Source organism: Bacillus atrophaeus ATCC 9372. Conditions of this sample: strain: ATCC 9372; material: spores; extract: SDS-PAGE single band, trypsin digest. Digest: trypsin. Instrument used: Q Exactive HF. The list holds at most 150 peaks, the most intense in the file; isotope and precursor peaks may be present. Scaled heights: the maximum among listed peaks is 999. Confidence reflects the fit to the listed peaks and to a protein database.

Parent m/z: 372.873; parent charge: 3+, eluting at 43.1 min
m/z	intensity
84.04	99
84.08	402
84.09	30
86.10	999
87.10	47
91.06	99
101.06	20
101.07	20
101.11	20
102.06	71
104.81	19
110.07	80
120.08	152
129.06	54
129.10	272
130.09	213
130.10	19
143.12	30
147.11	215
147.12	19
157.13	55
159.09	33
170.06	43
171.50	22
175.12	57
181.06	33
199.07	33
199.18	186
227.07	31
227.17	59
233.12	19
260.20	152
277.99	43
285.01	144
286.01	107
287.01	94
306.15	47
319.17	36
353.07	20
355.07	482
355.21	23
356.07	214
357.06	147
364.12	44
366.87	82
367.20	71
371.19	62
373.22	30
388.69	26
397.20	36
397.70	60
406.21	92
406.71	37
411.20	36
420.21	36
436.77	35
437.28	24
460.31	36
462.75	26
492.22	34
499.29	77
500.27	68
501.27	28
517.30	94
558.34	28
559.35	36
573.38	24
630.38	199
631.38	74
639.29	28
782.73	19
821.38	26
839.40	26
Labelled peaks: 86.10 imm(L/I) | 84.08 imm(K-NH3) | 129.10 y1-H2O | 147.11 y1 | 130.09 y1-NH3 | 260.20 y2 | 120.08 imm(F) | 84.04 imm(E-H2O) | 366.87 parent-H2O+++ | 110.07 imm(H) | 367.20 parent-H2O+++ 13C | 102.06 a1 | 87.10 imm(L/I) 13C | 364.12 b3-H2O | 420.21 b7-H2O++ | 460.31 y4 | 436.77 y7++ | 492.22 b4-H2O | 227.07 b2-H2O | 639.29 b5-H2O | 839.40 b7-H2O | 437.28 y7++ 13C | 101.11 imm(K) | 130.10 y1-H2O 13C
Call: EDHKFSLLK
Conf.: 0.98
Modified residues: none | Bonds covered: 4 of 8 | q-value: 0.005